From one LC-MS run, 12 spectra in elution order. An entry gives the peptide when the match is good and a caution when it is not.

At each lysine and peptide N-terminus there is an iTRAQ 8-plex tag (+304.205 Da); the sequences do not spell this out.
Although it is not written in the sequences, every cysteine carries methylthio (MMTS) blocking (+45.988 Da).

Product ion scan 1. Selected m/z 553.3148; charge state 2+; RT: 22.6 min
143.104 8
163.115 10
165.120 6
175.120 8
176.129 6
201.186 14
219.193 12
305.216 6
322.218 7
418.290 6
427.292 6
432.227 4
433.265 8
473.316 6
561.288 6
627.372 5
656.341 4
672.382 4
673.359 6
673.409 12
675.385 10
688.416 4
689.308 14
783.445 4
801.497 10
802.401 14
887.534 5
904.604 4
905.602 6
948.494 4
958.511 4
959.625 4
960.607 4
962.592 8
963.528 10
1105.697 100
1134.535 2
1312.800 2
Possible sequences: unassigned

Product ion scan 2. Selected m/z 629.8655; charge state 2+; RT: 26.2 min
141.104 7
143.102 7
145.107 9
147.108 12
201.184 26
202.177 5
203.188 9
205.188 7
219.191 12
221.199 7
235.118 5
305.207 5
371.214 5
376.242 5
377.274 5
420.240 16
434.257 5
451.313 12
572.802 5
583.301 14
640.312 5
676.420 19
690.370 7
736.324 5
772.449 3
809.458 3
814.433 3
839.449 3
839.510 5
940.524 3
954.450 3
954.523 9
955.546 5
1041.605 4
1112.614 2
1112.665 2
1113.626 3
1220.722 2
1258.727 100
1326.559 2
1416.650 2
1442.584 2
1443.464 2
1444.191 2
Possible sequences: none found

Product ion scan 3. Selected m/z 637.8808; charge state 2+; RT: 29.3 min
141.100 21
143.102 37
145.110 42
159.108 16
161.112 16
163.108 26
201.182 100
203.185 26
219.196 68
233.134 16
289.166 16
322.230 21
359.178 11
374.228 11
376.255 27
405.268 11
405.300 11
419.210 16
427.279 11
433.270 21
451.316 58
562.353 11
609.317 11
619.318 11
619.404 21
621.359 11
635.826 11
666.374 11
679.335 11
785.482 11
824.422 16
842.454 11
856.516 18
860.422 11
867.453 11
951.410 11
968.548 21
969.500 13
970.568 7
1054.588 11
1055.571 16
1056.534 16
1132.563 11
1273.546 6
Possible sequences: not identified

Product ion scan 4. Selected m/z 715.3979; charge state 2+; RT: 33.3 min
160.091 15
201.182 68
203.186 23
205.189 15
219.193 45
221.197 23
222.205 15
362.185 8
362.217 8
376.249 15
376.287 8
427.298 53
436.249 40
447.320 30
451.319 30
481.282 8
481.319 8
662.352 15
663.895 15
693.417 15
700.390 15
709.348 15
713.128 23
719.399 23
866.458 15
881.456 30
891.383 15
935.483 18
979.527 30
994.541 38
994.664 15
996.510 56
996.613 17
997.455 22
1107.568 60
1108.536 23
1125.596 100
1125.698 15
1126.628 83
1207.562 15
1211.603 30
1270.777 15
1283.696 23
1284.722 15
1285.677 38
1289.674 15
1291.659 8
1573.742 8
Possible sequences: unknown

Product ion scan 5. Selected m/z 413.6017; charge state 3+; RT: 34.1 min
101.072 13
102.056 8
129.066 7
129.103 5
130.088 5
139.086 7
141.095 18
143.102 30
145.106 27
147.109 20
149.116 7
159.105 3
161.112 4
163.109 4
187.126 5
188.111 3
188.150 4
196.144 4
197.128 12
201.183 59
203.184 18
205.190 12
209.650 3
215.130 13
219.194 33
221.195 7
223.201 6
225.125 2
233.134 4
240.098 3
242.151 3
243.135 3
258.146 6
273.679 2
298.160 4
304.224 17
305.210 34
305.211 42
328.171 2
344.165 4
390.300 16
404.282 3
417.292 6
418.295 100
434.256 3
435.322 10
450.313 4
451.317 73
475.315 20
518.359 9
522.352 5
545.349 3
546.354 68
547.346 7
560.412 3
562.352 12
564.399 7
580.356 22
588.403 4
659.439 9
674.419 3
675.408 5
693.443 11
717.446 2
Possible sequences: not identified

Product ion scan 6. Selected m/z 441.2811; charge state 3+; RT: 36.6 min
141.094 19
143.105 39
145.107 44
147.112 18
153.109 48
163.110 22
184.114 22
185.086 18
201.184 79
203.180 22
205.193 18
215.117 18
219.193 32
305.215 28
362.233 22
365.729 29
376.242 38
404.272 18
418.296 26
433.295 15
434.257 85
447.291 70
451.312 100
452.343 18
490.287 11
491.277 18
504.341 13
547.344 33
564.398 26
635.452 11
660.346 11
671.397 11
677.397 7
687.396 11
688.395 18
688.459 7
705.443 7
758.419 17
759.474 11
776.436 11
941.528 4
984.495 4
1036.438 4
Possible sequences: unidentified

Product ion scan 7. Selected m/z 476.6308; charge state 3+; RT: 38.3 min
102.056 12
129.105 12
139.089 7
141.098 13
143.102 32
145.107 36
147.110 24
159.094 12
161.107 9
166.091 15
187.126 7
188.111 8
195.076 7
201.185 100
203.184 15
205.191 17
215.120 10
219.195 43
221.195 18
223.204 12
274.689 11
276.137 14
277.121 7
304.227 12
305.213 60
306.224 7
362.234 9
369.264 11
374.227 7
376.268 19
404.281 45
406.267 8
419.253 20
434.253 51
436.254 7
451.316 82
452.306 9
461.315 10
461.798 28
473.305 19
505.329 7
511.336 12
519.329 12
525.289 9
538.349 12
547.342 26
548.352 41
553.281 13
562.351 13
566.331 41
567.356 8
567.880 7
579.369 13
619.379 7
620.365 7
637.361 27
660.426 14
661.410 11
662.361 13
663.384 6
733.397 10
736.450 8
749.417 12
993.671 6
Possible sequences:
#1 NFAVLQK, low
Interpreted peaks: 451.316 y1, 579.369 y2, 505.329 y6 2+, 419.253 b1, 566.331 b2, 637.361 b3, 562.351 y2-NH3, 305.213 tag ion

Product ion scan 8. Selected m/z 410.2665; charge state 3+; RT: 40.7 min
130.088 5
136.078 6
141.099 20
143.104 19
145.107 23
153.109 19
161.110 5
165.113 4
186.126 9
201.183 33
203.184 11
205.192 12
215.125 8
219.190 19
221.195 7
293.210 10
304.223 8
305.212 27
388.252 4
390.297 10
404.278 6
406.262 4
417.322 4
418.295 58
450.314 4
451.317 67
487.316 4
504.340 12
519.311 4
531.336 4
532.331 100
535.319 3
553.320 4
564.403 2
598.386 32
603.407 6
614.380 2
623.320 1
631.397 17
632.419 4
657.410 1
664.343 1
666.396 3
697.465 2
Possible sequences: no confident match

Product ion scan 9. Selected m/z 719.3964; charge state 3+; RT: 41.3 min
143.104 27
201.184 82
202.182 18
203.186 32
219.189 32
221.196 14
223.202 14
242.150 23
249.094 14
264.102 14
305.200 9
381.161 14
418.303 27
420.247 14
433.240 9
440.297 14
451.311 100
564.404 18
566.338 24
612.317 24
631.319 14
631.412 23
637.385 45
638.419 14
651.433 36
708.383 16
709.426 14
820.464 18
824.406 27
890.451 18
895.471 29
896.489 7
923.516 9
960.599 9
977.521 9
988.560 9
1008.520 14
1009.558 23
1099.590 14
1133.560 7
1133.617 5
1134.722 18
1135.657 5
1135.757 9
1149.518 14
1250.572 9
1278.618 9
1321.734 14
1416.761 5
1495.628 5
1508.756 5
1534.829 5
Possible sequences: no peptide assigned

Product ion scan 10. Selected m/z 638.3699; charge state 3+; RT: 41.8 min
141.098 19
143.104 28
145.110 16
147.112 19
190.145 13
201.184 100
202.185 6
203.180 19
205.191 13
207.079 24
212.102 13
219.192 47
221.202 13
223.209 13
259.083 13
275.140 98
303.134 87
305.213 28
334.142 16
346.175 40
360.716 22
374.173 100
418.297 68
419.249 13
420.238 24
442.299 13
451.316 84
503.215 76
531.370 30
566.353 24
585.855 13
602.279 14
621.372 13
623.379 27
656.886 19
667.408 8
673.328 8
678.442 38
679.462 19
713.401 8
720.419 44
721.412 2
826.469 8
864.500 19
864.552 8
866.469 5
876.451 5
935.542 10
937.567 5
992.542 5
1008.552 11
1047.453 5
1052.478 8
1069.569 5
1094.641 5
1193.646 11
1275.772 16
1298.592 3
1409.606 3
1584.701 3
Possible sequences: no peptide assigned

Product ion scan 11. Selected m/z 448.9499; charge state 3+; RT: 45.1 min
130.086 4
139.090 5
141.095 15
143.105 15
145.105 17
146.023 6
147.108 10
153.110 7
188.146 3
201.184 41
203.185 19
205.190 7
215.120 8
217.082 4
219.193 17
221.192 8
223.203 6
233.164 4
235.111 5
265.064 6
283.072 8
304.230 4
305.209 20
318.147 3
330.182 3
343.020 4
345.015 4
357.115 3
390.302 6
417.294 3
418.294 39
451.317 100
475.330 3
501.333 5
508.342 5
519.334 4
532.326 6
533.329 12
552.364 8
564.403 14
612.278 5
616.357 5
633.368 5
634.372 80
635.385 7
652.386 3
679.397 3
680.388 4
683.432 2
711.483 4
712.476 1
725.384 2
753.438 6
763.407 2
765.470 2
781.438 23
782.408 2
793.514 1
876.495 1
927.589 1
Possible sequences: unassigned

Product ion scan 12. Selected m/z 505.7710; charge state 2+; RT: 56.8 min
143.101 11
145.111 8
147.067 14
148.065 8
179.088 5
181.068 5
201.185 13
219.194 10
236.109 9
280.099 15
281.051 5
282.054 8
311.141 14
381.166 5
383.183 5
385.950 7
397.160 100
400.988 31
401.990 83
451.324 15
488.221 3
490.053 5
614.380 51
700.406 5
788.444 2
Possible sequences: unassigned

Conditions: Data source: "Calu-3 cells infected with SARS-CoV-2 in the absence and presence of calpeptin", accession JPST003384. The biological source of the sample is Homo sapiens. The study examines how the proteome of the human lung adenocarcinoma cell line Calu-3 changes on SARS-CoV-2 infection. Infection was done with and without calpeptin, a cysteine protease inhibitor that acts on the viral protease Mpro and on host cathepsin L and calpain. Each sample was fractionated, apparently by cation exchange, and the fractions were analysed by LC-MS/MS. Recorded for this sample: strain: Calu-3; material: cells. Cleavage enzyme: trypsin. Recorded on TripleTOF 5600.